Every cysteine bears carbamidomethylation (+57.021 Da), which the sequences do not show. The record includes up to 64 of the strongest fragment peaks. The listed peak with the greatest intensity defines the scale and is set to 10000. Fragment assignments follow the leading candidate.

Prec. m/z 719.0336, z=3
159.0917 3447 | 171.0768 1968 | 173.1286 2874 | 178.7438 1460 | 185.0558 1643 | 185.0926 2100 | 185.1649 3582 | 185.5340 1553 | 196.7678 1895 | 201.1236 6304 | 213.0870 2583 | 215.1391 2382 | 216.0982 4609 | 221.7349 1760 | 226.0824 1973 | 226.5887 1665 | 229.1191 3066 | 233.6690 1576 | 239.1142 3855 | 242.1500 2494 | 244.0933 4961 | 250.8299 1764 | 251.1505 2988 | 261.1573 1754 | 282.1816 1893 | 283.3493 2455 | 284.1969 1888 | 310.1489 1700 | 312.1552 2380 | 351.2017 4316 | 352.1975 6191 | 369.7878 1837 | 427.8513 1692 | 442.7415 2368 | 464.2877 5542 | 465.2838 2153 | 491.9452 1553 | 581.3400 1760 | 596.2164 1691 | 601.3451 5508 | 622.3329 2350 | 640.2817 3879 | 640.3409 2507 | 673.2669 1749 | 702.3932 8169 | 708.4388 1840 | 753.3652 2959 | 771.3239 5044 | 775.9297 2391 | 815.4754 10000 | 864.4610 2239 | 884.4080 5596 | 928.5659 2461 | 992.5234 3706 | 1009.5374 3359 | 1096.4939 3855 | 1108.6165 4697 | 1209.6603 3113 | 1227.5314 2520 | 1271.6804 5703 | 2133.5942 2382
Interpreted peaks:
351.2017 → y3 +FGK
464.2877 → y4 +L
601.3451 → y5 +H
702.3932 → y6 +T
815.4754 → y7 +I
928.5659 → y8 +I
1271.6804 → y11 +PDM
201.1236 → b2 +IS
753.3652 → b7
884.4080 → b8 +M
1096.4939 → b10 +PD
1227.5314 → b11 +M
173.1286 → a2
310.1489 → int(THA)
352.1975 → int(ITH)
465.2838 → int(IITH)
159.0917 → imm(W)
Match: ISGWTHAMPDMIITHLFGK, 0.99
Modifications: none
Molecular formula: C99H151N25O25S2
Precursor error: +1.6 ppm
Share of listed intensity explained: 42%
Backbone bonds with an ion: 10 of 18
Source protein: N-myc downstream regulated 1a (ndrg1a, A0A8C4I191)
Protein's organism: Dicentrarchus labrax
Order not fixed by the main ion series: I1-S2, G3-A7, P9-D10, F17-K19

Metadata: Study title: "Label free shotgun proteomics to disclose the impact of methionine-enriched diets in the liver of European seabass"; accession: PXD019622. Derived from Dicentrarchus labrax. The sample: material: liver; time: 85 days of feeding. Peptides were generated by digestion with trypsin. Analysis was carried out on Q Exactive.